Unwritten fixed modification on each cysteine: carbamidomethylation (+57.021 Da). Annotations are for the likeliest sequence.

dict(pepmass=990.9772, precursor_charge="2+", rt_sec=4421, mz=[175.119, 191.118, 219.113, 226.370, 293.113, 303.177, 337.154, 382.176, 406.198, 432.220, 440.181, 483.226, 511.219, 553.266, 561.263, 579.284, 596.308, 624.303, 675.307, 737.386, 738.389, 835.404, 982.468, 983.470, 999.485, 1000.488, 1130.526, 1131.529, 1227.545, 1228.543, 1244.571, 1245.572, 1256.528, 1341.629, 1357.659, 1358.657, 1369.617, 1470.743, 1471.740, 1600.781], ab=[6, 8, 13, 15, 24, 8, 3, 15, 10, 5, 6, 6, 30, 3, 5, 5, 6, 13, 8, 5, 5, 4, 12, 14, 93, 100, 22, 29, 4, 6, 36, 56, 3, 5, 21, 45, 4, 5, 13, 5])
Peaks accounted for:
1000.488: y8 13C
999.485: y8
1244.571: y10
511.219: b4
1131.529: y9 13C
293.113: int. YE
1130.526: y9
1357.659: y11
382.176: b3
983.470: b8 13C
624.303: b5
219.113: b2
982.468: b8
406.198: int. YEI
191.118: a2
303.177: y2
675.307: y5
483.226: a4
440.181: int. FYE
596.308: a5
175.119: y1
737.386: b6
432.220: y3
561.263: y4
1470.743: y12
1227.545: y10-NH3
553.266: int. FYEI
Match: AFYEILNMPNLNEEQR
Probability correct: 99%
PTMs: none
Elemental formula: C87H133N23O28S
Precursor error: -0.6 ppm
Intensity explained: 75%
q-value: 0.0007
Source protein: Immunoglobulin G-binding protein A (spa, P38507)
Termini: one end was not made by the enzyme

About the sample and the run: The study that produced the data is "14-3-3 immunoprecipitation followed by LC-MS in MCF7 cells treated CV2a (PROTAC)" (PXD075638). The sample derives from Homo sapiens. The sample: strain: MCF7; material: cells; extract: pan-14-3-3 immunoprecipitation. Protease: trypsin. Recorded with HCD fragmentation (instrument: Orbitrap Exploris 480).